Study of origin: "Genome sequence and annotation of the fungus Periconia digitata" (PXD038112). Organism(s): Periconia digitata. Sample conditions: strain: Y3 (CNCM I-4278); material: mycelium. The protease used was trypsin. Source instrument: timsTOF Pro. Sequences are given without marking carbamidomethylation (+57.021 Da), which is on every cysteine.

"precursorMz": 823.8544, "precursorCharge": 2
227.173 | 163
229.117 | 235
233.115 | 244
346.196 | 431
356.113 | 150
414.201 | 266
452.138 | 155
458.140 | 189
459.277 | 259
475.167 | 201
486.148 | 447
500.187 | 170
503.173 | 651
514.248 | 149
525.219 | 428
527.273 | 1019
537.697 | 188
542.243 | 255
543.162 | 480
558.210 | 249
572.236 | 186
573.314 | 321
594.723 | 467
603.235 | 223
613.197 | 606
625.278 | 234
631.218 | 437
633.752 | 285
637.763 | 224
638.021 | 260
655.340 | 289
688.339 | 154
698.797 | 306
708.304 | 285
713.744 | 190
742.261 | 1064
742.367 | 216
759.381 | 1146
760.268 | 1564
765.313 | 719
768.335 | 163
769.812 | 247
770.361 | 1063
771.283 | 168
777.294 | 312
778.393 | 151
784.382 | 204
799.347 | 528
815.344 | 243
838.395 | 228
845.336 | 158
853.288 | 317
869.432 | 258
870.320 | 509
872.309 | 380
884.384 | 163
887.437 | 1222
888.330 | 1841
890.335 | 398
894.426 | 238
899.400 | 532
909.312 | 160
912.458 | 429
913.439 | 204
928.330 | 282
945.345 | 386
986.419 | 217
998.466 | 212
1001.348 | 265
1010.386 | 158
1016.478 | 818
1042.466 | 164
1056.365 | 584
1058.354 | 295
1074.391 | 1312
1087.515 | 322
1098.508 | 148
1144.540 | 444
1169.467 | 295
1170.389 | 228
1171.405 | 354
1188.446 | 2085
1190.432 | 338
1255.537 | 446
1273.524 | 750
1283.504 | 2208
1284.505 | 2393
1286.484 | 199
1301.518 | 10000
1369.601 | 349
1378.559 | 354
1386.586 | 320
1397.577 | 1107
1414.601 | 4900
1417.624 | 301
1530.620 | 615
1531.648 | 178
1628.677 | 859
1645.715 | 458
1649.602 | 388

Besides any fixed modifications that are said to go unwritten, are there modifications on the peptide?
No.

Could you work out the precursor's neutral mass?
Multiplying (m/z − 1.00728) by 2 gives a neutral mass of 1645.694 Da.

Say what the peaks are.
227.173  int(LI)
229.117  int(ID)
233.115  y(2)
346.196  y(3)
356.113  b(4)-18
459.277  y(4)
486.148  b(5)-17
503.173  b(5)
543.162  b(6)-17
573.314  y(5)
603.235  a(7)
631.218  b(7)
742.261  b(8)-18
742.367  y(7)-17
759.381  y(7)
760.268  b(8)
815.344  parent-17^2+
869.432  y(8)-18
870.320  b(9)-18
887.437  y(8)
888.330  b(9)
928.330  b(10)-17
945.345  b(10)
998.466  y(9)-18
1016.478  y(9)
1056.365  b(11)-18
1074.391  b(11)
1087.515  y(10)
1144.540  y(11)
1171.405  b(12)-17
1188.446  b(12)
1273.524  a(13)
1283.504  b(13)-18
1284.505  b(13)-17
1301.518  b(13)
1397.577  b(14)-17
1414.601  b(14)
1417.624  y(14)
1531.648  y(15)

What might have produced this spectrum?
DNSGEGAEQGENLIDV, probability 0.99

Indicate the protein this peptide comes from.
Vacuolar proton pump subunit B (PDIGIT_LOCUS1284, A0A9W4U5X3), residues 496 to 511.

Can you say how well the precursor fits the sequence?
Referenced to the computed m/z of 823.8606, the error is -7.6 ppm.

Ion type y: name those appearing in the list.
y2, y3, y4, y5, y7, y8, y9, y10, y11, y14 and y15.

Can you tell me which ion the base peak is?
The peak at m/z 1301.518 is the ion b(13), which here means the first 13 residues (DNSGEGAEQGENL), charge 1+.